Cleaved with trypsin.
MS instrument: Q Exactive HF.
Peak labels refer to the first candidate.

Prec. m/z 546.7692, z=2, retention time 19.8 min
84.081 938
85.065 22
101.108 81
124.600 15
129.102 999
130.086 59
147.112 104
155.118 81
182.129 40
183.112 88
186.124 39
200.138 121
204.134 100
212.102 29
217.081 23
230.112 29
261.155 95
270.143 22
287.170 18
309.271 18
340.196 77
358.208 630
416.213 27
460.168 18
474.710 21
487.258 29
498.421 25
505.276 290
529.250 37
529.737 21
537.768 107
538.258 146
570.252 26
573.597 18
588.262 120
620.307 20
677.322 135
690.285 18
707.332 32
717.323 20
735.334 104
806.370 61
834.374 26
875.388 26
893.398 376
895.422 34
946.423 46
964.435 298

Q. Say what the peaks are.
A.
m/z 147.11: y1 +K
m/z 204.13: y2 +G
m/z 261.16: y3 +G
m/z 358.21: y4 +P
m/z 505.28: y5 +F
m/z 620.31: y6 +D
m/z 677.32: y7 +G
m/z 806.37: y8 +E
m/z 893.40: y9 +S
m/z 964.44: y10 +A
m/z 200.14: b2 +KA
m/z 287.17: b3 +S
m/z 416.21: b4 +E
m/z 588.26: b6 +GD
m/z 735.33: b7 +F
m/z 946.42: b10 +PGG
m/z 129.10: y1-H2O
m/z 130.09: y1-NH3
m/z 186.12: y2-H2O
m/z 340.20: y4-H2O
m/z 875.39: y9-H2O
m/z 182.13: b2-H2O
m/z 183.11: b2-NH3
m/z 270.14: b3-NH3
m/z 570.25: b6-H2O
m/z 717.32: b7-H2O
m/z 101.11: a1
m/z 707.33: a7
m/z 537.77: parent-H2O++
m/z 538.26: parent-NH3++
m/z 212.10: int. PGG
m/z 217.08: int. SE
m/z 84.08: Imm-K-NH3

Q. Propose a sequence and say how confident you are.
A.
1. KASEGDFPGGK | near certain

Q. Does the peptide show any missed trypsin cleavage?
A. Cleavage did not occur after K1; the total is 1.

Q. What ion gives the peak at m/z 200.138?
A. The annotation at m/z 200.138 is b2, which stands for the first 2 residues (KA), charge 1+.

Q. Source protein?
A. Lipoprotein (BATR1942_13620, A0ABN3ZDF2), residues 295 to 305.

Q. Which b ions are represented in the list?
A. b2, b3, b4, b6, b7 and b10.